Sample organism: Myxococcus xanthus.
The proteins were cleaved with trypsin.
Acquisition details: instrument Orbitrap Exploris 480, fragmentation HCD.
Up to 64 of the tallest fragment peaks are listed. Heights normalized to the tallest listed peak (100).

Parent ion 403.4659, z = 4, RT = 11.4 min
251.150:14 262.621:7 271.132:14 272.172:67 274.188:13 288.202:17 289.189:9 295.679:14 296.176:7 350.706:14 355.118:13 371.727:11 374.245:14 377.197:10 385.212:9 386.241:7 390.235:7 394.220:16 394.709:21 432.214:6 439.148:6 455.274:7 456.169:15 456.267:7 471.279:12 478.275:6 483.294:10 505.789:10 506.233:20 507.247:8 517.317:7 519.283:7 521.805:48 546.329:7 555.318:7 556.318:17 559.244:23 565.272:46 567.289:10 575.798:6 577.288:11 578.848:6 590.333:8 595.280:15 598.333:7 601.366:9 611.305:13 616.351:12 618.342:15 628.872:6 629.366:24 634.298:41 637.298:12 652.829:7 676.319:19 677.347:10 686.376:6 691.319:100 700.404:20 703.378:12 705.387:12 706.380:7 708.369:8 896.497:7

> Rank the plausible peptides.
C[+57.0215]GHTITVRPAGATAAK (prob. 99%)

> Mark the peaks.
289.189,y3 +AAK
390.235,y4 +T
686.376,y8
471.279,y10²⁺ +VR
521.805,y11²⁺ +T
628.872,y13²⁺ +TI
355.118,b3 +C[+57.0215]GH
456.169,b4 +T
575.798,b11²⁺
611.305,b12²⁺ +A
567.289,b11-NH3²⁺
652.829,b13-H2O²⁺

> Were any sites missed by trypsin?
None present.

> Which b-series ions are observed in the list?
b3, b4, b11 and b12.